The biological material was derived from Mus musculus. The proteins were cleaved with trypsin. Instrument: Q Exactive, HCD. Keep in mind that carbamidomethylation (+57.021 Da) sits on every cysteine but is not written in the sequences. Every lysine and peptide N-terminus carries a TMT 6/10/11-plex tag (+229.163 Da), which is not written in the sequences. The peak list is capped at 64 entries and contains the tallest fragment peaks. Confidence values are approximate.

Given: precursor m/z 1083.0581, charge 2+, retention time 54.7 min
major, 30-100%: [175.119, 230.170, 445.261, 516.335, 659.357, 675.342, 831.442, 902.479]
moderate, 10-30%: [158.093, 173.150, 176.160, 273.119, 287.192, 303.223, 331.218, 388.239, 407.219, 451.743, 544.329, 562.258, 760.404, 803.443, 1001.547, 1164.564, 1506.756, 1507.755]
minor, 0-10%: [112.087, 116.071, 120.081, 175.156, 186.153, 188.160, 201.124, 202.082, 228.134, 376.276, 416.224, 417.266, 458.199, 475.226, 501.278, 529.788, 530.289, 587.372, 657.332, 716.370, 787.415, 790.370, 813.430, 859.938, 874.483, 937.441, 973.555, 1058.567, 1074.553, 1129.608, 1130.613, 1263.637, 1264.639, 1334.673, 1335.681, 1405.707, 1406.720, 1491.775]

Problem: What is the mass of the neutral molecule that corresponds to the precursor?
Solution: The m/z less the proton mass (1.00728), all multiplied by 2, is 2164.102 Da.

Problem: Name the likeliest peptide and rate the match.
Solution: TGGVDTAAVGAVFDISNADR [confident]

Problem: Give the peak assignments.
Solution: 112.09: immonium R-17; 120.08: immonium F; 158.09: y1-17; 175.12: y1; 201.12: internal IS; 202.08: internal SN; 228.13: internal AVG; 230.17: cleaved tag; 273.12: y2-17; 303.22: a1; 331.22: b1; 388.24: b2; 417.27: a3; 445.26: b3; 458.20: y4-17; 475.23: y4; 516.34: a4; 544.33: b4; 562.26: y5; 657.33: y6-18; 659.36: b5; 675.34: y6; 760.40: b6; 790.37: y7; 803.44: a7; 813.43: b7-18; 831.44: b7; 874.48: a8; 902.48: b8; 937.44: y8; 973.56: a9; 1001.55: b9; 1058.57: b10; 1129.61: b11; 1130.61: b11 13C; 1164.56: y11; 1263.64: y12; 1264.64: y12 13C; 1334.67: y13; 1335.68: y13 13C; 1405.71: y14; 1406.72: y14 13C; 1506.76: y15; 1507.76: y15 13C

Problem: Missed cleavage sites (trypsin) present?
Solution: Missed cleavages: none.

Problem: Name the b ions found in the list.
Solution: b1, b2, b3, b4, b5, b6, b7, b8, b9, b10 and b11.

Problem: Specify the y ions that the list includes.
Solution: y1, y4, y5, y6, y7, y8, y11, y12, y13, y14 and y15.